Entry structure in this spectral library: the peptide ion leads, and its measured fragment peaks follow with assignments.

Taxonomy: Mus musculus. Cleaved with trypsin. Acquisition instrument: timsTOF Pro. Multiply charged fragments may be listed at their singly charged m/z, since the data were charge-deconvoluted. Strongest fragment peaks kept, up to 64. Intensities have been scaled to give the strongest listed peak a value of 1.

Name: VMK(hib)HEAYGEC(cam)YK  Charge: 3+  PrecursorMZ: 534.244
204.128, 0.01
204.139, 0.02
244.090, 0.01
352.194, 0.01
356.178, 0.04 <b5(2+)>
357.682, 0.01
369.196, 0.01
377.706, 0.03
391.703, 0.03
423.696, 0.01
463.275, 0.01
470.208, 0.03 <y3>
481.240, 0.01 <internal K(hib)HE>
483.240, 0.03 <internal MK(hib)H>
493.723, 0.01
526.251, 0.02
527.948, 0.02
528.241, 0.04 <p-H2O(3+)>
540.304, 0.01
556.270, 0.01
612.281, 0.03 <internal MK(hib)HE>
634.283, 0.01
656.272, 0.14 <y5>
684.315, 0.01
687.272, 0.01
742.328, 0.02 <y11-H2O(2+)>
743.314, 0.01
782.381, 0.03 <b6>
783.382, 0.06
811.458, 0.01
819.331, 0.06 <y6>
820.394, 0.01
846.383, 0.02
897.416, 0.01
917.453, 0.02 <a7>
945.454, 0.01 <b7>
1019.415, 0.02 <y8>
1066.551, 0.06
1132.512, 0.01
1156.476, 0.06 <y9>
1352.602, 0.03 <y10-H2O>
1353.705, 0.01
1370.609, 0.19 <y10>
1501.646, 0.42 <y11>
1514.677, 0.03
1583.723, 0.07
1600.716, 1.00 <p>
1602.253, 0.01
Estimated confidence: 85%

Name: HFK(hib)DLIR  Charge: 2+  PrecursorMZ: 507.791
257.141, 0.01 <a2>
309.168, 0.01
320.174, 0.01
326.174, 0.02
348.164, 0.02
401.291, 0.01 <y3>
459.294, 0.03
498.794, 0.01 <p-H2O(2+)>
503.299, 0.01
516.311, 0.01 <y4>
544.312, 0.01
572.380, 0.02
614.287, 0.02 <b4>
666.359, 0.05
671.445, 0.05
727.375, 0.02 <b5>
730.451, 0.11 <y5>
877.513, 0.17 <y6>
901.548, 0.02
996.513, 0.01
1013.521, 0.25
1014.575, 1.00 <p>
Estimated confidence: 90%